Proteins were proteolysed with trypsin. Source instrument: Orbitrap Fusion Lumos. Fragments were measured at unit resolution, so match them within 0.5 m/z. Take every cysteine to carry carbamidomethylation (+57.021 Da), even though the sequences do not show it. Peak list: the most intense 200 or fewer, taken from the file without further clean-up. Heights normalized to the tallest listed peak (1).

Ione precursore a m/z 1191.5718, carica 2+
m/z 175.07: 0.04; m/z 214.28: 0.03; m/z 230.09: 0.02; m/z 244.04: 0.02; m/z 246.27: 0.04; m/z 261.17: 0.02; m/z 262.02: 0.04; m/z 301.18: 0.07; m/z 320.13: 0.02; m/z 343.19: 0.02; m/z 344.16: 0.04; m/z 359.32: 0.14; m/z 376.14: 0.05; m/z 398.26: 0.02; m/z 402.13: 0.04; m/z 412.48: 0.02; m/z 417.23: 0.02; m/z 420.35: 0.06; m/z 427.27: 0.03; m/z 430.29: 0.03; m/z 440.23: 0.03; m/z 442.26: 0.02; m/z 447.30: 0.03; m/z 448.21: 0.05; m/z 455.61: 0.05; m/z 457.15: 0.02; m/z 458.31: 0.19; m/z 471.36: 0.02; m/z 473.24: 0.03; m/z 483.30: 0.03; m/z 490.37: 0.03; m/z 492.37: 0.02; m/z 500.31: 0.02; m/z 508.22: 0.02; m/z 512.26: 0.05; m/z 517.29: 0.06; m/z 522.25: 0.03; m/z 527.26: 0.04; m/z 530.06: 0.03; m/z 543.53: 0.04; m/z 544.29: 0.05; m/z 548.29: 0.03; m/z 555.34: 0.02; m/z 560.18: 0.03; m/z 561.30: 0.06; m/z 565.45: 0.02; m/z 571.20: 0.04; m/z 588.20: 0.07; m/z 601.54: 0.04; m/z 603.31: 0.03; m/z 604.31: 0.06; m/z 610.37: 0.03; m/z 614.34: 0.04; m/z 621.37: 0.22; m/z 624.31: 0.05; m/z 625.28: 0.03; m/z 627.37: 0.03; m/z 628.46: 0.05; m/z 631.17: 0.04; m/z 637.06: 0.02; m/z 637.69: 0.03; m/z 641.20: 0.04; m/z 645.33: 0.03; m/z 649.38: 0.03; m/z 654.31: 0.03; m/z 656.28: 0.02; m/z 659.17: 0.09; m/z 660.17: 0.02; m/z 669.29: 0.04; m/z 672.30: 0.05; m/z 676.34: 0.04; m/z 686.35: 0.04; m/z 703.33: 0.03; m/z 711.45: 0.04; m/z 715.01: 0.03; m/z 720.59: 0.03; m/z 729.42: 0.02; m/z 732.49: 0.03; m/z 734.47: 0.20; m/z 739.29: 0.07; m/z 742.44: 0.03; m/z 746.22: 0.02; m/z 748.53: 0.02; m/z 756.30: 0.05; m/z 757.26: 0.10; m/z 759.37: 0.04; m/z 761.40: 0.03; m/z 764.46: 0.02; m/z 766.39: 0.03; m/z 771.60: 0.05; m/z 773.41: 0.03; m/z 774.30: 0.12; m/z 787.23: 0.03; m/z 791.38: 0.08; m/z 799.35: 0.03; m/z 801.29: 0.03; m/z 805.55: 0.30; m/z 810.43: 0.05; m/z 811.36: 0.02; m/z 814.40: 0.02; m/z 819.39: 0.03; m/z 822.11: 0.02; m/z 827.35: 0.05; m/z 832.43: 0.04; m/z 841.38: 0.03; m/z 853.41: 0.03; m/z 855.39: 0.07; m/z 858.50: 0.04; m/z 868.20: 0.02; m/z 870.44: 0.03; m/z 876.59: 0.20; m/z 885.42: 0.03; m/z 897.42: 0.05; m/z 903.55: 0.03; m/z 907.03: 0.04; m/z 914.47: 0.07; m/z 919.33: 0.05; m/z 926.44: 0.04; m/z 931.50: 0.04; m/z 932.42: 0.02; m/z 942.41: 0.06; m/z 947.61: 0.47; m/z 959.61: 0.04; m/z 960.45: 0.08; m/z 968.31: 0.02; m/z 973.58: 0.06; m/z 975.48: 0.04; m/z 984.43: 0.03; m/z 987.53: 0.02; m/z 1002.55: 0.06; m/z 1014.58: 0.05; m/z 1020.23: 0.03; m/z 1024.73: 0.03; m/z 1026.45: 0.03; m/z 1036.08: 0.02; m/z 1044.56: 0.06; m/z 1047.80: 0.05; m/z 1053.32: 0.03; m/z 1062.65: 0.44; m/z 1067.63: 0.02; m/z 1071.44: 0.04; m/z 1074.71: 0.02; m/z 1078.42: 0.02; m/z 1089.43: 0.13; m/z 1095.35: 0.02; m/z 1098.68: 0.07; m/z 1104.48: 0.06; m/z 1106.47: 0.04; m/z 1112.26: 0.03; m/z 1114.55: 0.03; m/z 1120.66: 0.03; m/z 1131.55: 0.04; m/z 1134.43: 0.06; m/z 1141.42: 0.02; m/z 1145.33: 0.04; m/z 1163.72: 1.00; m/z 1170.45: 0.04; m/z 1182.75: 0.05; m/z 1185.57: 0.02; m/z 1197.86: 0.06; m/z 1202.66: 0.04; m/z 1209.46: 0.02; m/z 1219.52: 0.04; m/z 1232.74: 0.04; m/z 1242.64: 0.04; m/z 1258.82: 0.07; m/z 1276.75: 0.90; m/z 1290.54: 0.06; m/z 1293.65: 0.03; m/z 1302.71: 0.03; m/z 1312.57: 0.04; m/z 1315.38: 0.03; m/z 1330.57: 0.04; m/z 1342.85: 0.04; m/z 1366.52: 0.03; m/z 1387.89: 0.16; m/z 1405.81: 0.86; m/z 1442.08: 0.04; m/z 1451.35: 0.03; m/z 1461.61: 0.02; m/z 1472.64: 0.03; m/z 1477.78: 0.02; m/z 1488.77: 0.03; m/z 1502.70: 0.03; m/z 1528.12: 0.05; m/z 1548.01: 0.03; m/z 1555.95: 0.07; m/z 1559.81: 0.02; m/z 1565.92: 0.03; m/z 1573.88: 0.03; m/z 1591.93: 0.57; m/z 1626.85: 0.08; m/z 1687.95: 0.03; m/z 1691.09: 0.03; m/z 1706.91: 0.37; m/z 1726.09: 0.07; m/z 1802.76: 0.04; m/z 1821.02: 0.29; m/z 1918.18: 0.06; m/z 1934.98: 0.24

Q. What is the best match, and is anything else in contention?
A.
  DAGGFNNDWELTDAAALYVLAR	firm, 99%

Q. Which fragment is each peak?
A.
175.07 y1
244.04 b3
246.27 y2
301.18 b4
359.32 y3
430.29 b5-H2O
448.21 b5
458.31 y4
544.29 b6-H2O
621.37 y5
659.17 b7-NH3
660.17 b7-NH3 iso1
676.34 b7
734.47 y6
773.41 b8-H2O
774.30 b8-NH3
791.38 b8
805.55 y7
876.59 y8
947.61 y9
960.45 b9-NH3
1062.65 y10
1089.43 b10-NH3
1106.47 b10
1163.72 y11
1219.52 b11
1276.75 y12
1387.89 y13-H2O
1405.81 y13
1573.88 y14-H2O
1591.93 y14
1706.91 y15
1821.02 y16
1934.98 y17

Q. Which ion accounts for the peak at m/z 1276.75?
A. m/z 1276.75: y12, the last 12 residues (LTDAAALYVLAR), charge 1+.

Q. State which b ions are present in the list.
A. b3, b4, b5, b7, b8, b10 and b11.